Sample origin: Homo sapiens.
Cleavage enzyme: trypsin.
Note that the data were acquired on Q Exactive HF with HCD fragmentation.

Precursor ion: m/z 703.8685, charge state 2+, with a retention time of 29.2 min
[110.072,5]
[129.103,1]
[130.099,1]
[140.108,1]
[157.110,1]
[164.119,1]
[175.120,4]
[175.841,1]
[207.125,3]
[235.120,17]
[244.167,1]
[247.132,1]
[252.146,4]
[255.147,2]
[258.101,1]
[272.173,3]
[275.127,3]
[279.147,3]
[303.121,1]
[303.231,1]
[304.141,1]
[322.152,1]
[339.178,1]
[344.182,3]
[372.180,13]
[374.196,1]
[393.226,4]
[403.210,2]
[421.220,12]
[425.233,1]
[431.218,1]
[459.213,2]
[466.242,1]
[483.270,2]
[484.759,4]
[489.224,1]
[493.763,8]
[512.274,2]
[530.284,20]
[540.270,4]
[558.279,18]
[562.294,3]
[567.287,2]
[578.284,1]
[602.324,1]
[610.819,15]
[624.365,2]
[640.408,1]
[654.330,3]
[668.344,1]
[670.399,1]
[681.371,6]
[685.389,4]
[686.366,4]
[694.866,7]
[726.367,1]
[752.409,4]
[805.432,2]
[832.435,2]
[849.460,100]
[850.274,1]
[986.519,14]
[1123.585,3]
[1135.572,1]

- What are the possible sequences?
  1) VSPHHPAPTPNPR (high, 99%)

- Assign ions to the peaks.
  110.07: immonium H
157.11: y1-H2O
175.12: y1
207.13: internal PH-CO
235.12: internal PH
247.13: internal HH-CO
255.15: y2-NH3
272.17: y2
275.13: internal HH
304.14: internal SPH-H2O
322.15: internal SPH
372.18: internal PHH
393.23: a4
403.21: b4-H2O
421.22: b4
425.23: y8++
459.21: internal SPHH
466.24: y4-NH3
483.27: y4
484.76: y9-H2O++
493.76: y9++
530.28: a5
540.27: b5-H2O
558.28: b5
562.29: y10++
567.29: y5-NH3
610.82: y11++
654.33: y12++
681.37: y6
694.87: p-H2O++
726.37: b7
752.41: y7
832.44: y8-NH3
849.46: y8
986.52: y9
1123.59: y10
1135.57: b11